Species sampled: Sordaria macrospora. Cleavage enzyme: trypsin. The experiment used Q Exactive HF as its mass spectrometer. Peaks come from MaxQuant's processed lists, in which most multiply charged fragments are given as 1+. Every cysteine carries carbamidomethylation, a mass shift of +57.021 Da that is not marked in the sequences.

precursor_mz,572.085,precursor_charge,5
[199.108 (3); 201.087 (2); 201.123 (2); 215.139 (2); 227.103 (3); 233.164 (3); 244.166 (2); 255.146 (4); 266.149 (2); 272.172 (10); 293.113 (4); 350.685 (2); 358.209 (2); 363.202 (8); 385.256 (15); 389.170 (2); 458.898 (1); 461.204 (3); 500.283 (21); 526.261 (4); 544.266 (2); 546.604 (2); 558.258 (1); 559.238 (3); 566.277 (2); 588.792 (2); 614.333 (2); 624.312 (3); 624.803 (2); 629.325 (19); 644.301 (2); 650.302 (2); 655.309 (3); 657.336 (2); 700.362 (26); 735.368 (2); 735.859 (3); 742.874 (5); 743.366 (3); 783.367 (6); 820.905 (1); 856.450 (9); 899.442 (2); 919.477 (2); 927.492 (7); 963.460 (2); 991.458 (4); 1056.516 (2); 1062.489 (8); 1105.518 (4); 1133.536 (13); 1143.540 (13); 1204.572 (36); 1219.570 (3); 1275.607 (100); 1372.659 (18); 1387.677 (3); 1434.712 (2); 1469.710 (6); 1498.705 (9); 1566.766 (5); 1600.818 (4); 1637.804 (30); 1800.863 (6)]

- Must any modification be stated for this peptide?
  No, there is none to report.

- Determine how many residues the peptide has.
  The peptide has 28 residues.

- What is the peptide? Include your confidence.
  GSHDKETHVAAAAPPPAYEAGVAEDLPR - firm, 99%

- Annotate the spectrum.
  201.09 is int(EA) | 255.15 is y(2)-NH3 | 266.15 is int(APP) | 272.17 is y(2) | 293.11 is int(YE) | 350.69 is y(6)(2+) | 363.20 is int(APPP) | 385.26 is y(3) | 461.20 is int(PAYE) | 500.28 is y(4) | 546.60 is b(17)(3+) | 558.26 is b(11)-H2O(2+) | 629.33 is y(5) | 655.31 is int(PPPAYE) | 700.36 is y(6) | 735.37 is b(15)(2+) | 742.87 is y(14)(2+) | 743.37 is b(23)(3+) | 856.45 is y(8) | 927.49 is y(9) | 963.46 is a(9) | 991.46 is b(9) | 1062.49 is b(10) | 1133.54 is b(11) | 1204.57 is b(12) | 1275.61 is b(13) | 1372.66 is b(14) | 1387.68 is y(13) | 1469.71 is b(15) | 1566.77 is b(16) | 1637.80 is b(17) | 1800.86 is b(18)

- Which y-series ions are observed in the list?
  y2, y3, y4, y5, y6, y8, y9, y13 and y14.

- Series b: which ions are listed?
  b9, b10, b11, b12, b13, b14, b15, b16, b17, b18 and b23.

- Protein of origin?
  Amino acid permease/ SLC12A domain-containing protein (SMACR_07244, A0A8S8ZL25), residues 7 to 34.